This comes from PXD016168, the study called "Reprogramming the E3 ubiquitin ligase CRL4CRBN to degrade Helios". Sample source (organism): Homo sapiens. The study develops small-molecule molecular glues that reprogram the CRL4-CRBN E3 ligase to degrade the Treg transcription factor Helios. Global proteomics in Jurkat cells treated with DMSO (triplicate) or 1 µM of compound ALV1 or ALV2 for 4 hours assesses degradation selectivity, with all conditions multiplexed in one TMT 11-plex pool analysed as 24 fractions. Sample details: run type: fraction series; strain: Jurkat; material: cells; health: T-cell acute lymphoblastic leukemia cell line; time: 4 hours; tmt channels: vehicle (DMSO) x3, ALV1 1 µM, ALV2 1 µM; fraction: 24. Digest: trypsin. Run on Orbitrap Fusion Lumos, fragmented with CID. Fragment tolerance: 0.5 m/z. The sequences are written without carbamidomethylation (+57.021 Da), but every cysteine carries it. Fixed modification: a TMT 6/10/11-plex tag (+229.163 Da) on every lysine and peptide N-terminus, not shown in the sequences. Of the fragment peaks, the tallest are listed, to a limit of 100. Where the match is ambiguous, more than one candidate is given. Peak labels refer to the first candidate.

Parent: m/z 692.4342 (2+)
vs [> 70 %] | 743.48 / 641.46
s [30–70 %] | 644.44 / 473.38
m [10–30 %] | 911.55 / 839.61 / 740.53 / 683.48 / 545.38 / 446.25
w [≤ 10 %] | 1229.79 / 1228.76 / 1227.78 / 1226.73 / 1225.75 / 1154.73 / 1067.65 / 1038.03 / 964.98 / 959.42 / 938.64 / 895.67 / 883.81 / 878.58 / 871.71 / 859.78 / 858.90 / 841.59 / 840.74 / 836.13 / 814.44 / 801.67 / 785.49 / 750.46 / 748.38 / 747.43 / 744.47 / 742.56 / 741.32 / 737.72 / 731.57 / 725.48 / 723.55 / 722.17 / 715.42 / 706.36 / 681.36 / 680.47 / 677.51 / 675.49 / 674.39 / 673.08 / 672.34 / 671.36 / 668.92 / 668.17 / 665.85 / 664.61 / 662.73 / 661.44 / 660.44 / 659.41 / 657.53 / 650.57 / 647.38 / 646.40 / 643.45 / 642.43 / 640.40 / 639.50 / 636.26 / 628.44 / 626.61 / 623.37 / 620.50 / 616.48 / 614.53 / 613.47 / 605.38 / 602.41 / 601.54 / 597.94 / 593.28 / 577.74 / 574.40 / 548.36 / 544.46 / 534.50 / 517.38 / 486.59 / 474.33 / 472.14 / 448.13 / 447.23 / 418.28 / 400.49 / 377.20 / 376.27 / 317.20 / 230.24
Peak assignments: 317.20 = b1, 376.27 = y1, 377.20 = y1 13C, 418.28 = a2, 446.25 = b2, 447.23 = b2 13C, 473.38 = y2, 474.33 = y2 13C, 517.38 = a3, 534.50 = y8++, 544.46 = y3, 545.38 = b3, 616.48 = a4, 641.46 = y4, 642.43 = y4 13C, 644.44 = b4, 683.48 = precursor-H2O++, 740.53 = y5, 743.48 = b5, 744.47 = b5 13C, 839.61 = y6, 840.74 = y6 13C, 911.55 = b7, 938.64 = y7, 1067.65 = y8
Peptide call: SEVVVPAPK (prob. 0.99)
Elemental formula: C58[13C]8H112N12[15N]2O17
Monoisotopic mass: 1382.8539 Da
Matched intensity: 73%
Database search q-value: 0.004
Precursor neutral mass: 1382.854 Da